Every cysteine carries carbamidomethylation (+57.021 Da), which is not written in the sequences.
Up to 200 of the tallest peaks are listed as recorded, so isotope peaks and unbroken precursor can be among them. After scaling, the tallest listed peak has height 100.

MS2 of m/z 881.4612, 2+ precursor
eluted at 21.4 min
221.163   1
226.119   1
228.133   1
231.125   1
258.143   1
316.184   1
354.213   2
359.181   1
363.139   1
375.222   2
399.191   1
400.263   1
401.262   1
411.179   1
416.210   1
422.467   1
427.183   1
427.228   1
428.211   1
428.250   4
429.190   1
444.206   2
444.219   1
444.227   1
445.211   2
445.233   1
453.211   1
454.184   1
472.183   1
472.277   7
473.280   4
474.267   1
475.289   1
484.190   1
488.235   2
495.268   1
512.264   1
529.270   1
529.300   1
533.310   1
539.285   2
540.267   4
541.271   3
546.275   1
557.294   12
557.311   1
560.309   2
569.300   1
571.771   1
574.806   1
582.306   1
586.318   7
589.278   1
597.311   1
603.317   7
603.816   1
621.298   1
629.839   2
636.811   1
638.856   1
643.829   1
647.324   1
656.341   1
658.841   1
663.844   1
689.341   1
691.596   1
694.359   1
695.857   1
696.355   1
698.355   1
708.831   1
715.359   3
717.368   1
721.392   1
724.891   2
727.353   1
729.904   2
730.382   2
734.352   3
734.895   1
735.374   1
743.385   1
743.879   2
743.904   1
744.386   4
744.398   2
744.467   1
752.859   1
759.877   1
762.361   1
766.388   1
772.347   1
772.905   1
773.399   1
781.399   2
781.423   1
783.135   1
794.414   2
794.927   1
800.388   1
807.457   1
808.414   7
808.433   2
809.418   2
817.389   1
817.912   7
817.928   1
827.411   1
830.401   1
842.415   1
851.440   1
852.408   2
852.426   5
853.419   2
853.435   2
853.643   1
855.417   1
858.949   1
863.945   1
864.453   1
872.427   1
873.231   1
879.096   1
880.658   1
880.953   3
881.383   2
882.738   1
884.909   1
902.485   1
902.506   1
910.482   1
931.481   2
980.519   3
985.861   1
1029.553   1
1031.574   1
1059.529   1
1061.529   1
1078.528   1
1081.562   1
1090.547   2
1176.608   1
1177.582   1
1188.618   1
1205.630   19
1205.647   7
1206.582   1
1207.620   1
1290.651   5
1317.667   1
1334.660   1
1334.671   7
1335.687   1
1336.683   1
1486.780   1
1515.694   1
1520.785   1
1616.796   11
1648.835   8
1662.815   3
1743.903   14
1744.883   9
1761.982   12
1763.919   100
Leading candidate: ISNLEPQKHENPVEK (99%)
Formula: C76H124N22O26
Monoisotopic mass: 1760.9057 Da
Error: +1.2 ppm
Cleavages seen: 12 of 14
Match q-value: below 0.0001
Organism: Chryseobacterium nematophagum
Precursor neutral mass: 1760.908 Da
Peak annotations: 1205.630 = y10+; 557.294 = b5+; 1648.835 = y14+; 808.414 = b14++; 472.277 = y4+; 603.317 = y10++; 586.318 = y5+; 1334.671 = y11+; 1290.651 = b11+; 852.426 = y7+; 540.267 = b5-NH3+; 428.250 = b4+; 473.280 = y4+ 13C; 980.519 = y8+; 715.359 = y6+; 541.271 = b5-NH3+ 13C; 444.206 = SNLE internal; 1090.547 = y9-H2O+; 539.285 = b5-H2O+; 853.435 = y7+ 13C; 781.399 = y13++; 743.879 = b13++; 354.213 = PQK internal; 375.222 = y3+; 734.895 = b13-H2O++; 1486.780 = b13+; 694.359 = b12++; 772.905 = y13-NH3++; 1029.553 = b9-H2O+; 1188.618 = y10-NH3+; 546.275 = y9-NH3++; 569.300 = y5-NH3+; 603.816 = y10++ 13C; 258.143 = y2-H2O+; 735.374 = b13-NH3++; 1176.608 = b10+; 636.811 = b11-H2O++; 529.300 = a5+; 658.841 = y11-H2O++; 773.399 = y13-NH3++ 13C; 1317.667 = y11-NH3+

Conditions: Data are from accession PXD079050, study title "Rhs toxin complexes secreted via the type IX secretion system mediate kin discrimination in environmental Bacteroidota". Taxonomy: Chryseobacterium nematophagum. Experimental condition: material: culture supernatant (secreted proteins); genotype: wild type; time: overnight culture; extract: TCA precipitation. Proteolysis was carried out with trypsin. For these measurements the instrument was timsTOF HT.